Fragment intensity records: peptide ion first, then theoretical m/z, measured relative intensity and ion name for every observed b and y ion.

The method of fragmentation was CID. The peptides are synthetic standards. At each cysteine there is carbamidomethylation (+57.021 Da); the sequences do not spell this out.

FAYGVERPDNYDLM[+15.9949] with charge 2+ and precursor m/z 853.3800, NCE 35
279.137	18	y2
382.176	3	b3
394.164	12	y3
439.198	4	b4
460.735	1	b8^2+
538.266	13	b5
557.228	15	y4
575.270	1	b10^2+
656.801	2	b11^2+
662.796	4	y11^2+
667.309	17	b6
671.271	12	y5
714.315	27	b12^2+
744.327	77	y12^2+
770.857	77	b13^2+
779.846	4	y13^2+
786.297	3	y6
823.410	100	b7
883.350	82	y7
1035.489	18	b9
1039.451	39	y8
1149.532	24	b10
1168.494	47	y9
1267.562	9	y10
1312.596	40	b11
1324.584	20	y11
1427.623	43	b12
1487.647	2	y12
1540.707	53	b13

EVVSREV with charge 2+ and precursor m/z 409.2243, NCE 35
118.086	3	y1
229.118	13	b2
247.129	3	y2
286.164	4	b5^2+
295.169	58	y5^2+
328.187	4	b3
344.703	1	y6^2+
350.685	6	b6^2+
403.230	20	y3
490.262	100	y4
571.320	2	b5
589.330	33	y5
700.362	6	b6

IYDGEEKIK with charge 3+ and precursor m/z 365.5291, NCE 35
259.171	4	y4^2+
277.155	7	b2
352.203	8	y6^2+
392.182	1	b3
409.716	41	y7^2+
491.248	100	y8^2+
517.334	2	y4
703.398	1	y6

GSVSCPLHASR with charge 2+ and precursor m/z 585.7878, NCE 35
175.119	4	y1
244.129	3	b3
262.151	6	y2
331.161	6	b4
333.188	17	y3
340.696	4	y6^2+
420.711	11	y7^2+
455.216	9	b9^2+
464.227	27	y8^2+
470.247	24	y4
491.192	7	b5
513.761	19	y9^2+
557.277	11	y10^2+
680.384	100	y6
701.329	3	b7
838.388	14	b8
840.414	26	y7
909.425	8	b9
927.447	29	y8
996.457	7	b10
1026.515	1	y9

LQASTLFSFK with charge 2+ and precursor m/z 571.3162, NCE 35
242.150	24	b2
313.187	8	b3
381.213	5	y3
514.774	7	y9^2+
528.282	6	y4
614.351	2	b6
641.366	4	y5
742.413	5	y6
761.419	2	b7
829.445	21	y7
900.483	100	y8
1028.541	1	y9

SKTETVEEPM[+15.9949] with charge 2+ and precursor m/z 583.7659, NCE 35
166.053	3	y1
216.134	4	b2
263.106	100	y2
317.182	1	b3
392.149	11	y3
446.225	10	b4
501.243	4	b9^2+
521.191	34	y4
547.272	15	b5
620.260	16	y5
646.341	74	b6
721.307	14	y6
775.383	41	b7
850.350	3	y7
904.426	97	b8
951.398	11	y8
1001.479	4	b9

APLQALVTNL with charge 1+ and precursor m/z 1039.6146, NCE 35
410.240	16	b4
446.261	1	y4
481.277	11	b5
559.345	4	y5
594.361	32	b6
630.382	3	y6
693.429	100	b7
758.441	8	y7
794.477	25	b8
871.525	5	y8
908.520	49	b9
968.578	3	y9

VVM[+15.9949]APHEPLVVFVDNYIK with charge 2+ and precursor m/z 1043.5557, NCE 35
346.180	8	b3
417.217	5	b4
423.260	3	y3
514.269	3	b5
537.303	25	y4
545.292	3	b10^2+
594.826	3	b11^2+
605.348	5	y10^2+
651.328	8	b6
652.330	17	y5
653.874	5	y11^2+
668.360	8	b12^2+
717.894	8	b13^2+
751.398	12	y6
775.408	3	b14^2+
780.371	42	b7
786.925	12	y13^2+
832.429	5	b15^2+
835.451	63	y14^2+
870.970	12	y15^2+
877.424	3	b8
898.467	29	y7
913.961	15	b16^2+
944.487	44	y16^2+
970.503	10	b17^2+
990.508	20	b9
994.021	10	y17^2+
997.535	34	y8
1089.576	20	b10
1096.604	7	y9
1188.645	29	b11
1209.688	2	y10
1306.741	100	y11
1335.713	10	b12
1434.781	17	b13
1435.783	34	y12
1549.808	20	b14
1572.842	8	y13
1663.851	3	b15
1669.895	37	y14
1740.932	7	y15
1826.915	7	b16

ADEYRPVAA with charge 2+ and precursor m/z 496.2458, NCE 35
161.092	8	y2
187.071	10	b2
257.161	1	y5^2+
260.160	1	y3
316.114	8	b3
357.213	19	y4
403.214	7	y7^2+
416.203	11	b7^2+
451.722	100	b8^2+
460.727	10	y8^2+
479.177	19	b4
513.314	21	y5
635.278	27	b5
676.378	29	y6
732.331	2	b6
805.420	23	y7
831.400	41	b7
902.437	10	b8
920.447	2	y8

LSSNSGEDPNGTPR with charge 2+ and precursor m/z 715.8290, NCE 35
272.172	23	y2
373.219	5	y3
402.198	6	b4
430.241	11	y4
443.207	1	y8^2+
471.717	3	y9^2+
489.230	5	b5
515.233	3	y10^2+
544.284	4	y5
546.252	2	b6
572.255	5	y11^2+
615.771	24	y12^2+
641.337	100	y6
659.287	20	y13^2+
675.294	6	b7
756.363	41	y7
790.321	46	b8
885.406	13	y8
942.428	47	y9
1001.417	7	b10
1029.460	37	y10
1058.438	3	b11
1143.503	8	y11
1159.486	13	b12
1230.535	5	y12